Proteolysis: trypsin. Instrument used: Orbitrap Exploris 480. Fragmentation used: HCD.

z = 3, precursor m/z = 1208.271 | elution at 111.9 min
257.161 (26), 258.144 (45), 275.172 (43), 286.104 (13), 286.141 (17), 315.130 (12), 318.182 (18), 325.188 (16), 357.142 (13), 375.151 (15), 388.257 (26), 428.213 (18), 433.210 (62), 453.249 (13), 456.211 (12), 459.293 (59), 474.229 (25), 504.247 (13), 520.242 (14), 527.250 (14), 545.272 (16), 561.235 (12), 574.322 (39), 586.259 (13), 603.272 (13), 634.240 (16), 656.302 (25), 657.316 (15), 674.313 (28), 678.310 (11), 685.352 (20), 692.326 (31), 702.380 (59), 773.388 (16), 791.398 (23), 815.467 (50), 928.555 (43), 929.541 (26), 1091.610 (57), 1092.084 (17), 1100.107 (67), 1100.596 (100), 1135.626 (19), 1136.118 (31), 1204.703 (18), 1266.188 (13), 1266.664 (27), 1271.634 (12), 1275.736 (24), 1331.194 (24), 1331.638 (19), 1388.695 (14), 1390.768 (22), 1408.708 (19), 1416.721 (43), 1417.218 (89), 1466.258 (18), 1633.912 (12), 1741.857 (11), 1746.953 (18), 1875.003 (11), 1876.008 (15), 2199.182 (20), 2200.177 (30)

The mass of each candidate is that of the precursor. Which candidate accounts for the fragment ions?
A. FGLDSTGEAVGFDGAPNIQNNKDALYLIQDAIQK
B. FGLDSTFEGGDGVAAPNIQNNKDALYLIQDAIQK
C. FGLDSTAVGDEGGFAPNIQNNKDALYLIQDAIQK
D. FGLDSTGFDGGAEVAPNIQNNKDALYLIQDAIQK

Answer: C
Matched b and y ions by option: 21 for A, 19 for B, 24 for C and 20 for D.

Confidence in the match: 99%
Fragment annotation: 257.161 -> y2-H2O, 258.144 -> y2-NH3, 275.172 -> y2, 286.141 -> internal-GLD, 315.130 -> internal-QDA, 318.182 -> b3, 325.188 -> internal-PNI, 375.151 -> internal-DSTA, 388.257 -> y3, 428.213 -> internal-IQDA, 433.210 -> b4, 453.249 -> internal-PNIQ, 459.293 -> y4, 520.242 -> b5, 574.322 -> y5, 603.272 -> b6-H2O, 674.313 -> b7-H2O, 685.352 -> y6-NH3, 692.326 -> b7, 702.380 -> y6, 773.388 -> b8-H2O, 791.398 -> b8, 815.467 -> y7, 928.555 -> y8, 1091.610 -> y9, 1100.107 -> y19(2+), 1135.626 -> y20(2+), 1136.118 -> y20(2+) M+1, 1204.703 -> y10, 1266.188 -> y23(2+), 1275.736 -> y11, 1390.768 -> y12, 1416.721 -> y26(2+), 1417.218 -> y26(2+) M+1, 1466.258 -> y27(2+), 1746.953 -> y15, 1875.003 -> y16, 1876.008 -> y16 M+1, 2199.182 -> y19, 2200.177 -> y19 M+1